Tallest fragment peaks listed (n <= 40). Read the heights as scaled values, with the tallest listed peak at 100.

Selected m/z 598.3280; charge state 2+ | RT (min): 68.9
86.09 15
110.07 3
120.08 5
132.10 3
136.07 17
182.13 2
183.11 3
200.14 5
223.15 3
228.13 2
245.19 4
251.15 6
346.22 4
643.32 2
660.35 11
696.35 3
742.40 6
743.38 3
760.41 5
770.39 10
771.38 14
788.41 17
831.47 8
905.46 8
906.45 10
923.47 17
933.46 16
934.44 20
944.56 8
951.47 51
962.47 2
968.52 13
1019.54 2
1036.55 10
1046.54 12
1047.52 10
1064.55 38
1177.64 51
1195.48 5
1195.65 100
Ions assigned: 132.10 y1; 245.19 y2; 968.52 y7; 228.13 b2; 660.35 b5; 788.41 b6; 951.47 b7; 1064.55 b8; 643.32 b5-17; 770.39 b6-18; 771.38 b6-17; 933.46 b7-18; 934.44 b7-17; 1046.54 b8-18; 1047.52 b8-17; 200.14 a2; 760.41 a6; 923.47 a7; 1036.55 a8; 1195.65 precursor; 86.09 L/I immonium; 120.08 F immonium; 136.07 Y immonium
Call: QVFREQYIL (0.99)
Modifications: none
Chemical formula: C56H86N14O15
Precursor error: +1.5 ppm
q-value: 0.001
Protein match: Nuclear pore complex protein Nup88 (NUP88, Q99567)
Precursor neutral mass: 1194.641 Da
Residues the ladder does not order: Q1-V2, F3-E5

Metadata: The specimen is from Homo sapiens. Digestion protocol: none (no protease). Instrument of acquisition: Orbitrap Fusion.